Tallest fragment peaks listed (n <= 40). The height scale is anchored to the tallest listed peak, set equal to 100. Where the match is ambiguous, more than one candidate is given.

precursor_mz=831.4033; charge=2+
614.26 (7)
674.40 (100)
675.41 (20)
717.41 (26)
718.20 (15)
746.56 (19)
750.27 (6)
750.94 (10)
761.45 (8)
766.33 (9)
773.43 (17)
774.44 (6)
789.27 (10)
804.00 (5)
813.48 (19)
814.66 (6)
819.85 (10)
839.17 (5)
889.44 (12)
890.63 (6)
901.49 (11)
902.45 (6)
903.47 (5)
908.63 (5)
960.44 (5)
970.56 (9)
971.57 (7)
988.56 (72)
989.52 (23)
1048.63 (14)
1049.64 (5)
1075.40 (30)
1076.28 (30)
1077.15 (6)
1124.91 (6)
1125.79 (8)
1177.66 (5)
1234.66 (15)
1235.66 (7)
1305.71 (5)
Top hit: GIWAGEFQVPSEWR (confident, 99%)
Modified residues: none
Molecular formula: C78H108N20O21
Calculated monoisotopic mass: 1660.7998 Da
Share of listed intensity explained: 62%
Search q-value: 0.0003
From protein: TNase-like domain-containing protein (CHLRE_01g048150v5, A0A2K3E7W0)
Measured neutral mass: 1660.792 Da
Peak assignments:
614.26 (7) = b(6)
674.40 (100) = y(5)
675.41 (20) = y(5) iso1
717.41 (26) = ?
718.20 (15) = ?
746.56 (19) = y(12)++
750.27 (6) = ?
750.94 (10) = ?
761.45 (8) = b(7)
766.33 (9) = ?
773.43 (17) = y(6)
774.44 (6) = y(6) iso1
789.27 (10) = ?
804.00 (5) = ?
813.48 (19) = ?
814.66 (6) = ?
819.85 (10) = ?
839.17 (5) = ?
889.44 (12) = b(8)
890.63 (6) = b(8) iso1
901.49 (11) = y(7)
902.45 (6) = y(7) iso1
903.47 (5) = ?
908.63 (5) = ?
960.44 (5) = ?
970.56 (9) = b(9)-H2O
971.57 (7) = ?
988.56 (72) = b(9)
989.52 (23) = b(9) iso1
1048.63 (14) = y(8)
1049.64 (5) = y(8) iso1
1075.40 (30) = ?
1076.28 (30) = ?
1077.15 (6) = ?
1124.91 (6) = ?
1125.79 (8) = ?
1177.66 (5) = y(9)
1234.66 (15) = y(10)
1235.66 (7) = y(10) iso1
1305.71 (5) = y(11)

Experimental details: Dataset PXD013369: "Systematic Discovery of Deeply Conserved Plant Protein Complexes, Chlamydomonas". The analysed material came from Chlamydomonas reinhardtii. For digestion, trypsin was used. Expect fragment mass errors of up to 0.5 m/z.